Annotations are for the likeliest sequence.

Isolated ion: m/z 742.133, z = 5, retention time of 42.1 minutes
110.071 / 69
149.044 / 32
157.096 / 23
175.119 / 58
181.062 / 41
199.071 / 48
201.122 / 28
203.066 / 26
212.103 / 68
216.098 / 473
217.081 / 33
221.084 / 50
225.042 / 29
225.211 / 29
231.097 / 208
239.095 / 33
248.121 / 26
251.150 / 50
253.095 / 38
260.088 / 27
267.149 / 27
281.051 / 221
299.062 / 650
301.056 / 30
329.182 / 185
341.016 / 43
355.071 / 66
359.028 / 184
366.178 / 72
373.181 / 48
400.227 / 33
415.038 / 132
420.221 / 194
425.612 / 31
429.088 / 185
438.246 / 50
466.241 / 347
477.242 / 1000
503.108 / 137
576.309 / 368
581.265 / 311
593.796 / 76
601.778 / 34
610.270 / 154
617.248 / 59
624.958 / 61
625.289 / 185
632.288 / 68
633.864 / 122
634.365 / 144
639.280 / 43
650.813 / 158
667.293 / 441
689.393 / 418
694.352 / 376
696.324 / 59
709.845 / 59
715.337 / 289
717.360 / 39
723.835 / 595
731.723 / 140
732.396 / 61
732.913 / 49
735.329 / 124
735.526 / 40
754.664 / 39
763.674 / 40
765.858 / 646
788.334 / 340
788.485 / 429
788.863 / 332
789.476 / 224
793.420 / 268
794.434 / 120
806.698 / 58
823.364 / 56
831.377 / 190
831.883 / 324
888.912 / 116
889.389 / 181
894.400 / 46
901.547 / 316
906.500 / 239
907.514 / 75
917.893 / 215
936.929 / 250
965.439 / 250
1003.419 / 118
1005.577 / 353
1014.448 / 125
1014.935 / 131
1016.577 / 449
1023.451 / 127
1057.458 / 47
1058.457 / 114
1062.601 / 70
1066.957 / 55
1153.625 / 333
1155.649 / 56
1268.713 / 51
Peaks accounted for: 765.86 y_13(2+) | 723.84 b_13(2+) | 667.29 b_12(2+) | 831.88 b_15(2+) | 715.34 y_12(2+) | 965.44 y_17(2+) | 936.93 y_16(2+) | 917.89 b_17(2+) | 831.38 y_14(2+) | 889.39 b_16(2+) | 650.81 y_11(2+) | 610.27 b_10(2+) | 1014.94 b_19-17(2+) | 1023.45 b_19(2+) | 1014.45 b_19-18(2+) | 593.80 y_10(2+) | 624.96 y_16(3+) | 617.25 b_5 | 175.12 y_1 | 823.36 b_15-17(2+) | 373.18 b_3 | 1057.46 y_19-18(2+) | 400.23 y_3 | 260.09 int. SDG
Match: RTDEDRTVMDGGLESDGPNMTENGLEDESRPQR, probability 90%
Mods: none | Monoisotopic mass: 3705.6231 Da | Explained intensity: 28% | Cleavages seen: 15 of 32 | Protein match: RNA-binding protein FXR2 (FXR2, P51116) | Position in protein: 552-584 | Protein's organism: Homo sapiens | Neutral mass: 3705.629 Da | Order not shown by the fragments: R1-D3, E4-D5, R6-D10, E14-S15, P18-N19, G24-R30, P31-Q32

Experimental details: The sample material stems from Homo sapiens. Digestion protease: trypsin. How were the ions fragmented? By HCD.